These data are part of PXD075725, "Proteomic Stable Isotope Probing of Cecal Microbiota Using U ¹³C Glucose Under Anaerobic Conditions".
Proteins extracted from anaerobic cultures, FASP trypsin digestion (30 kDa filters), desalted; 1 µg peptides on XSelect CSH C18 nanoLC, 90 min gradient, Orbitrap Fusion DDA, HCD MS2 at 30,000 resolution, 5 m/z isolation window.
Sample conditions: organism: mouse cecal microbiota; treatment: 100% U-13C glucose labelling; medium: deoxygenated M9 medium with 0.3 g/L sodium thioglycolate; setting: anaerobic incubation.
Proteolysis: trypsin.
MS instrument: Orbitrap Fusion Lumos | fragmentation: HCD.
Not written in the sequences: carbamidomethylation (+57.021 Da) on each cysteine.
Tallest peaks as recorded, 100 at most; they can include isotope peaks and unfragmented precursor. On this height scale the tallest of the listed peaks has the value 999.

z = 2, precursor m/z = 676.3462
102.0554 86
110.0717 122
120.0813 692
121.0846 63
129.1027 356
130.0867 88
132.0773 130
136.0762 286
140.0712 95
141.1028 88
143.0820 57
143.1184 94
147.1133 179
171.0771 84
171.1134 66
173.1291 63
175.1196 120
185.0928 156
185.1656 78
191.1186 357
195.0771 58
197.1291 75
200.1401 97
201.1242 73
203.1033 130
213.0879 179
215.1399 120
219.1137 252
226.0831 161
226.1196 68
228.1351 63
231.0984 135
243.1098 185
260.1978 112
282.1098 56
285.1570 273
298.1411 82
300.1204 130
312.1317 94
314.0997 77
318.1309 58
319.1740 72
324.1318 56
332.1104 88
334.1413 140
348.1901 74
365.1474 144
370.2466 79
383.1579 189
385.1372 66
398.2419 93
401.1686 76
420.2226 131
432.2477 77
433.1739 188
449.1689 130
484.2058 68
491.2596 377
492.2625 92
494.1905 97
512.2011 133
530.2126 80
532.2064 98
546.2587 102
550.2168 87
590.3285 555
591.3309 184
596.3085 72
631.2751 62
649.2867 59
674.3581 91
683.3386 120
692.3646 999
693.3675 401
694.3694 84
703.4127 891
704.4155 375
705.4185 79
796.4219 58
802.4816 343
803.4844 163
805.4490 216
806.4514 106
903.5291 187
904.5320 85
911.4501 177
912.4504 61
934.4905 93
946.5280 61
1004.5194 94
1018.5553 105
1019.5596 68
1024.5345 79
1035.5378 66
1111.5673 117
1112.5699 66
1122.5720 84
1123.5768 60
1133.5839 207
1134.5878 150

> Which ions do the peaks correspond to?
* 175.1196 = y1
* 319.1740 = y3
* 420.2226 = y4
* 491.2596 = y5
* 590.3285 = y6
* 703.4127 = y7
* 802.4816 = y8
* 903.5291 = y9
* 1018.5553 = y10
* 1133.5839 = y11
* 219.1137 = b2
* 334.1413 = b3
* 449.1689 = b4
* 550.2168 = b5
* 649.2867 = b6
* 532.2064 = b5-18
* 631.2751 = b6-18
* 191.1186 = a2
* 314.0997 = internal DDT-18
* 332.1104 = internal DDT
* 120.0813 = imm. F
* 121.0846 = imm. F+i
* 492.2625 = y5+i
* 591.3309 = y6+i
* 704.4155 = y7+i
* 705.4185 = y7+2i
* 803.4844 = y8+i
* 904.5320 = y9+i
* 1019.5596 = y10+i
* 1134.5878 = y11+i

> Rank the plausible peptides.
FADDTVIVATSGR [99%]
Looks chimeric with: ETSTEIPYGDLK (2+, m/z 676.83): y1 147.1133, b2 231.0984, y2 260.1978, b3 318.1309, y4 432.2477, y6 692.3646, y7 805.4490, y8 934.4905, y9 1035.5378, y10 1122.5720